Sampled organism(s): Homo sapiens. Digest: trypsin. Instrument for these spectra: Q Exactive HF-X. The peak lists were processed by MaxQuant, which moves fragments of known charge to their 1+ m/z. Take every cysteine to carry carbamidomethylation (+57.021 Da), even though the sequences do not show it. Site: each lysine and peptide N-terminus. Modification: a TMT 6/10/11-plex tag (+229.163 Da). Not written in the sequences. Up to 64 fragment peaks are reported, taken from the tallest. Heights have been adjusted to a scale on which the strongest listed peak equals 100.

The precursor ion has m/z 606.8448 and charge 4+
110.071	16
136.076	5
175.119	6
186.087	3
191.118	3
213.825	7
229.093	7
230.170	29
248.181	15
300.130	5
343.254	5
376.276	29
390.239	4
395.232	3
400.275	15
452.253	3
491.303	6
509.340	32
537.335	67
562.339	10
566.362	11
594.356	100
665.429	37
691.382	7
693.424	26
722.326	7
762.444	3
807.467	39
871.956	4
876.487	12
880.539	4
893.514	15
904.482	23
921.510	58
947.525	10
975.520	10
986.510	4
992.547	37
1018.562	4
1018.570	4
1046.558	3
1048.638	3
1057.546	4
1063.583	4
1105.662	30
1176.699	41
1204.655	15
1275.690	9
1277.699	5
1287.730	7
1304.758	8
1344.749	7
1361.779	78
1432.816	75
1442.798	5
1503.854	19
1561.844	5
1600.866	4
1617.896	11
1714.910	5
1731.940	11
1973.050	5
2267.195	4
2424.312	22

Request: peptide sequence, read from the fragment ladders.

For the precursor at m/z 606.8448 in charge state 4+, the neutral mass is 2423.350 Da.

y series, C-terminal end first, starting from the mass of water plus a proton (19.018):
y1 376.276: +357.258 = K(+229.16)
y2 491.303: +115.027 = D
y3 562.339: +71.036 = A
y4 691.382: +129.043 = E
y5 1048.638: +357.256 = K(+229.16)
y6 1105.662: +57.024 = G
y7 1176.699: +71.037 = A
y8 1304.758: +128.059 = Q
y9 1361.779: +57.021 = G
y10 1432.816: +71.037 = A
y11 1503.854: +71.038 = A
y12 1617.896: +114.042 = N
y13 1731.940: +114.044 = N
From the last y ion to the whole peptide (MH+): 692.42 = residues not identified by this step

b series from the N-terminal end, starting value H+ (1.007):
b1 343.254: +342.247 = L/I with the terminal +229.16
b2 400.275: +57.021 = G
b3 537.335: +137.060 = H
b4 594.356: +57.021 = G
b5 693.424: +99.068 = V
b6 807.467: +114.043 = N
b7 921.510: +114.043 = N
b8 992.547: +71.037 = A
b9 1063.583: +71.036 = A

Answer: the peptide is LGHGVNNAAGQAGKEADK, with calculated mass 2423.349 Da. Note that the steps do not separate L from I.

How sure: confident, 99%
Fragment ions: [(594.356, "b4"), (1361.779, "y9"), (1432.816, "y10"), (537.335, "b3"), (921.510, "b7"), (1176.699, "y7"), (807.467, "b6"), (665.429, "a5"), (992.547, "b8"), (509.340, "a3"), (1105.662, "y6"), (230.170, "cleaved tag"), (376.276, "y1"), (693.424, "b5"), (904.482, "b7-NH3"), (1503.854, "y11"), (110.071, "H immonium"), (400.275, "b2"), (893.514, "a7"), (566.362, "a4"), (1731.940, "y13"), (1617.896, "y12"), (975.520, "b8-NH3"), (562.339, "y3"), (1304.758, "y8"), (691.382, "y4"), (1344.749, "y9-NH3"), (1287.730, "y8-NH3"), (229.093, "NN internal"), (491.303, "y2"), (1714.910, "y13-NH3"), (343.254, "b1"), (300.130, "NNA internal"), (1600.866, "y12-NH3"), (1063.583, "b9"), (395.232, "b6-H2O²⁺"), (186.087, "NA internal"), (452.253, "b7-H2O²⁺"), (1046.558, "b9-NH3"), (1048.638, "y5")]